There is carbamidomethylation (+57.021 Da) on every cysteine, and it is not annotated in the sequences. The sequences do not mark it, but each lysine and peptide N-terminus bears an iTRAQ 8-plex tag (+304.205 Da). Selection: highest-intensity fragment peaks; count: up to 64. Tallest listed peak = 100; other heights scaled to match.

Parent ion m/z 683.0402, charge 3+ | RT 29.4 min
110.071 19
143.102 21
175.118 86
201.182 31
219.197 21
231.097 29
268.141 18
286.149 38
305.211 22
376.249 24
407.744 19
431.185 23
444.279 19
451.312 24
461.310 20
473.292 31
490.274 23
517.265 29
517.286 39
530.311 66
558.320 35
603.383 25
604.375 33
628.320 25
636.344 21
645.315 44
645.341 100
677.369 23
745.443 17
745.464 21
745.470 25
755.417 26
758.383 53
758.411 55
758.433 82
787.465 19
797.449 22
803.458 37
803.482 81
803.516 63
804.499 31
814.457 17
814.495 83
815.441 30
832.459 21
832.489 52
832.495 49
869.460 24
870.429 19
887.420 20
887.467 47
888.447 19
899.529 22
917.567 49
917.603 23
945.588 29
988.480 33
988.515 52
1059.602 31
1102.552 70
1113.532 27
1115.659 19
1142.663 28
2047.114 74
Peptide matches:
* RNLGSINTELQDVQR (0.99)
Error: -6.7 ppm; Intensity explained: 50%; Bond coverage: 10 of 14; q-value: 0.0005; Organism: Felis catus; Precursor neutral mass: 2046.099 Da; Order not fixed by the main ion series: N2-G4, D12-Q14
Peak labels: y1 = 175.118, y4 = 517.265, y5 = 645.341, y6 = 758.411, y7 = 887.467, y8 = 988.515, y9 = 1102.552, b1 = 461.310, b4 = 745.464, b5 = 832.495, b6 = 945.588, b6 2+ = 473.292, b7 = 1059.602, b7 2+ = 530.311, y2-NH3 = 286.149, y7-H2O = 869.460, y7-NH3 = 870.429, b2-NH3 = 558.320, b5-H2O = 814.495, b5-H2O 2+ = 407.744, b8-H2O = 1142.663, b9-H2O 2+ = 636.344, a5 = 804.499, prec-NH3 3+ = 677.369, prec = 2047.114, int. TE = 231.097, tag ion = 305.211

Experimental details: Sample from Felis catus. Sample details: time: 7 days post-infection. Protease used: trypsin. Acquired on TripleTOF 5600.